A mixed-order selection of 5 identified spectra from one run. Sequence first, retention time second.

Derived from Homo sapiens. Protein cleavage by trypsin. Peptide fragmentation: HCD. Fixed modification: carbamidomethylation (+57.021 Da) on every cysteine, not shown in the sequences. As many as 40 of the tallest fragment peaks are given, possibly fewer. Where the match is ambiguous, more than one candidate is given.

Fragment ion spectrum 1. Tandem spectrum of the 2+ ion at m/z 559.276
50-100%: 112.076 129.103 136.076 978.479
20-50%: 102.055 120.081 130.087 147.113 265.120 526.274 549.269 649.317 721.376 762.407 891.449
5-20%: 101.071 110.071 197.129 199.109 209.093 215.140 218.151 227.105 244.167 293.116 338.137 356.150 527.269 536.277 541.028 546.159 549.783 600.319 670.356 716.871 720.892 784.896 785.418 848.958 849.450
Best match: (+42.01)-PSELSENTAK
Probability correct: 0.90
Labelled peaks: 102.055: imm. E, 112.076: a1, 129.103: y1-H2O, 130.087: y1-NH3, 147.113: y1, 199.109: a2, 209.093: b2-H2O, 218.151: y2, 227.105: b2, 338.137: b3-H2O, 356.150: b3, 649.317: y6, 762.407: y7, 891.449: y8, 978.479: y9
Eluted at 18.2 min

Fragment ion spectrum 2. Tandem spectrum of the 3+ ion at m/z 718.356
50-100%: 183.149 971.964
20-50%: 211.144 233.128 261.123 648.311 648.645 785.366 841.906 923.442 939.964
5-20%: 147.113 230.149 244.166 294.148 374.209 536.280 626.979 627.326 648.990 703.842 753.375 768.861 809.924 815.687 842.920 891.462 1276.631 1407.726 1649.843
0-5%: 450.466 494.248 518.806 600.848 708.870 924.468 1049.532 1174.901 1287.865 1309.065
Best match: PIPYIYGSRGPTEADELM(+15.99)K
Probability correct: 0.99
Labelled peaks: 147.113: y1, 183.149: a2, 211.144: b2, 230.149: y2-CH4SO, 233.128: int PY-CO, 261.123: int PY, 294.148: y2, 374.209: int IPY, 536.280: y4, 648.311: y17^3, 648.645: y17^3 M+1, 703.842: y13^2, 785.366: y14^2, 841.906: y15^2, 891.462: b8, 923.442: y16^2, 939.964: y17-CH4SO^2, 971.964: y17^2
Eluted at 36.9 min

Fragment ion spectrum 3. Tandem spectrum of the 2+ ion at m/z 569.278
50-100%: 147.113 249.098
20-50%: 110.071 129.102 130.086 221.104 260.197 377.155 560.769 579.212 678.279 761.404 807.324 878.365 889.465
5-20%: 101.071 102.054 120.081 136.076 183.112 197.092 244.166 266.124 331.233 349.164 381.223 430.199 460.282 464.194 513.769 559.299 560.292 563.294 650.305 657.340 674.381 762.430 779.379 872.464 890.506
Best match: (-17.03)-QHQSDVEALK
Probability correct: 0.99
Labelled peaks: 101.071: imm. Q, 102.054: imm. E, 110.071: imm. H, 129.102: y1-H2O, 130.086: y1-NH3, 147.113: y1, 221.104: a2, 249.098: b2, 260.197: y2, 266.124: int HQ, 331.233: y3, 349.164: a3, 377.155: b3, 460.282: y4, 464.194: b4, 513.769: y9^2, 560.769: precursor-NH3^2, 579.212: b5, 657.340: y6-NH3, 674.381: y6, 678.279: b6, 761.404: y7, 807.324: b7, 878.365: b8, 889.465: y8
Eluted at 21.9 min

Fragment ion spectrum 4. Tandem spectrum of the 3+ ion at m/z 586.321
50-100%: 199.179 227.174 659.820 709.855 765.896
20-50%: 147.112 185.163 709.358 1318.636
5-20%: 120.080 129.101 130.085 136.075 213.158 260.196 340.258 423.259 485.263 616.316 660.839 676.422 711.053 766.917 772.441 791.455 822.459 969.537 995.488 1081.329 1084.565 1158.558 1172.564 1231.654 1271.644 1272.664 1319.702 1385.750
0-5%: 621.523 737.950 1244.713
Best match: LLLVSFDGFRADYLK
Probability correct: 0.99
Labelled peaks: 120.080: imm. F, 129.101: y1-H2O, 130.085: y1-NH3, 136.075: imm. Y, 147.112: y1, 185.163: int LV-CO, 199.179: a2, 213.158: int LV, 227.174: b2, 260.196: y2, 340.258: b3, 423.259: y3, 485.263: y8^2, 616.316: y10^2, 659.820: y11^2, 709.358: y12^2, 709.855: y12^2 M+1, 765.896: y13^2, 1318.636: y11
Eluted at 55.1 min

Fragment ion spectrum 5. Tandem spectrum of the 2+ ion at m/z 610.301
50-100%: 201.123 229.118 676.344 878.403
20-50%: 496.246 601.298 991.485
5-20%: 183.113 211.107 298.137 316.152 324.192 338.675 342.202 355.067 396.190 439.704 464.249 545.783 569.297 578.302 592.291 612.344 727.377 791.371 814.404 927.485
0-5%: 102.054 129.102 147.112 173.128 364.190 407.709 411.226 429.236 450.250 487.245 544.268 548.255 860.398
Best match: EVLSDPEM(+15.99)RK
Probability correct: 0.99
Labelled peaks: 102.054: a1, 129.102: y1-H2O, 147.112: y1, 201.123: a2, 211.107: b2-H2O, 229.118: b2, 298.137: int LSD-H2O, 316.152: int LSD, 324.192: b3-H2O, 338.675: y5^2, 342.202: b3, 364.190: y6-CH4SO^2, 396.190: y6^2, 407.709: y7-CH4SO^2, 411.226: b4-H2O, 429.236: b4, 439.704: y7^2, 450.250: y3, 464.249: y8-CH4SO^2, 487.245: y8-H2O^2, 496.246: y8^2, 544.268: b5, 545.783: y9^2, 578.302: precursor-CH4SO^2, 601.298: precursor-H2O^2, 612.344: y5-CH4SO, 676.344: y5, 727.377: y6-CH4SO, 791.371: y6, 814.404: y7-CH4SO, 860.398: y7-H2O, 878.403: y7, 927.485: y8-CH4SO, 991.485: y8
Eluted at 17.6 min